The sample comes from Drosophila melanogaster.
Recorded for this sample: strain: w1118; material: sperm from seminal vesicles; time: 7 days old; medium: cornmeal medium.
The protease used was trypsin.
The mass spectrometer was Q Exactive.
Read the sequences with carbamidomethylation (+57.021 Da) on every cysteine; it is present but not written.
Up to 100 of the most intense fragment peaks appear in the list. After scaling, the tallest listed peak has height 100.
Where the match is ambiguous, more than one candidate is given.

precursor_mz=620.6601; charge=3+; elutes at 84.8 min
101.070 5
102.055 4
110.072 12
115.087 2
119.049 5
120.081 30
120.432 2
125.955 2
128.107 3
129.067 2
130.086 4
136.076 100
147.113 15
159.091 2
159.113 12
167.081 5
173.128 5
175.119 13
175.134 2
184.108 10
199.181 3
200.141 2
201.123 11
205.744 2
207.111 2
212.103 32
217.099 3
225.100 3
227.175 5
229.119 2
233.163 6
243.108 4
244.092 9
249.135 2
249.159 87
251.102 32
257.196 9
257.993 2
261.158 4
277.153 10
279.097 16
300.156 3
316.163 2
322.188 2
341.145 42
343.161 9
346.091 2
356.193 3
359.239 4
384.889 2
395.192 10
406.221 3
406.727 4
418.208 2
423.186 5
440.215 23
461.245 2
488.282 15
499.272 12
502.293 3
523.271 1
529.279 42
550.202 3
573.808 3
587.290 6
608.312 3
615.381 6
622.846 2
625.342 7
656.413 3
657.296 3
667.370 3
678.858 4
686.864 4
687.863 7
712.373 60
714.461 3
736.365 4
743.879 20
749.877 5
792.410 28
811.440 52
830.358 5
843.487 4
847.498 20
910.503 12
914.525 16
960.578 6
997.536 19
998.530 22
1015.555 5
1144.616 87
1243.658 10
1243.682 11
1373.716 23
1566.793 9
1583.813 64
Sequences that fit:
1. YLPNEVFSVVSHELAR [confident]
PTMs: none; Formula: C85H130N22O25; Monoisotopic mass: 1858.9577 Da; Mass error: +0.4 ppm; Explained intensity: 67%; From protein: Malic enzyme like-2, isoform A (Menl-2, A1ZAF6); Protein's organism: Drosophila melanogaster; Observed mass: 1858.958 Da
Assignments: 102.055 -> Imm-E; 110.072 -> Imm-H; 120.081 -> Imm-F; 136.076 -> Imm-Y; 175.119 -> y1; 184.108 -> int PN-CO; 201.123 -> int EV-CO; 212.103 -> int PN; 225.100 -> int SH; 229.119 -> int EV; 244.092 -> int NE; 249.159 -> a2; 277.153 -> b2; 341.145 -> int PNE; 343.161 -> int NEV; 356.193 -> b3-H2O; 359.239 -> y3; 406.221 -> y7++; 440.215 -> int PNEV; 488.282 -> y4; 499.272 -> y9++; 608.312 -> y5-NH3; 625.342 -> y5; 686.864 -> y12++; 712.373 -> y6; 743.879 -> y13++; 792.410 -> y14++; 811.440 -> y7; 910.503 -> y8; 997.536 -> y9; 1144.616 -> y10; 1243.682 -> y11; 1566.793 -> y14-NH3; 1583.813 -> y14